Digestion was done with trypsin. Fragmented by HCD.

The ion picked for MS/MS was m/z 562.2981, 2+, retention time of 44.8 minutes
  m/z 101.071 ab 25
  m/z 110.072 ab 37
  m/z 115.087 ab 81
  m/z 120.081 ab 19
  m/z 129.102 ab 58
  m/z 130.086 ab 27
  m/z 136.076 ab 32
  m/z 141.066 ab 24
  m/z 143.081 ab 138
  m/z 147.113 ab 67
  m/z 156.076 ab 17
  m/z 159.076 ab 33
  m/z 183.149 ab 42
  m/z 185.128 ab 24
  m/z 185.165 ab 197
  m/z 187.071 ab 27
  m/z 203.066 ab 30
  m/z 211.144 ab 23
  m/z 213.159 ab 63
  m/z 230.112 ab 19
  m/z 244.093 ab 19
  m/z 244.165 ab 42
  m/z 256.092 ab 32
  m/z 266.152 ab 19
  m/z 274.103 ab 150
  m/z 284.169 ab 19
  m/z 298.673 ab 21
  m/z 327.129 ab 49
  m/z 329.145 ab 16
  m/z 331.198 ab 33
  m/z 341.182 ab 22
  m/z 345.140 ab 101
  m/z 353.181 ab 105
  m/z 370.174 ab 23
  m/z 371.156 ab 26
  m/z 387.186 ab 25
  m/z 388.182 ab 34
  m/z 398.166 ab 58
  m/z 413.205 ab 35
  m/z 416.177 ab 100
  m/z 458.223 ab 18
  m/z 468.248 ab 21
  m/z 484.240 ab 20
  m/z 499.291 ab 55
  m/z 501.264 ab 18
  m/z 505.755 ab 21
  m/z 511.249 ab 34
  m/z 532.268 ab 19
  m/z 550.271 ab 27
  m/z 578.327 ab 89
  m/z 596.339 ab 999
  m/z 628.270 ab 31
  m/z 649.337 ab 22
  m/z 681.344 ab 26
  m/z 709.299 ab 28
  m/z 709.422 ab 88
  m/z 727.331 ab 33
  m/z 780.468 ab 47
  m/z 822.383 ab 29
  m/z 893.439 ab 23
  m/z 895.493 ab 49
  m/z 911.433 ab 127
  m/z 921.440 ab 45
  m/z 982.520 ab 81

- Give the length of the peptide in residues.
  Length: 9 residues.

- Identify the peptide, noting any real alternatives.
  LVDFVHEHK
Confidence in the match: 0.99

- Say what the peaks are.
  a(2) at 185.165, y(7) at 911.433, y(1) at 147.113, b(2) at 213.159, y(1)-H2O at 129.102, immonium H at 110.072, y(1)-NH3 at 130.086, y(4) at 550.271, y(5) at 649.337, y(8)++ at 505.755, y(2) at 284.169, immonium F at 120.081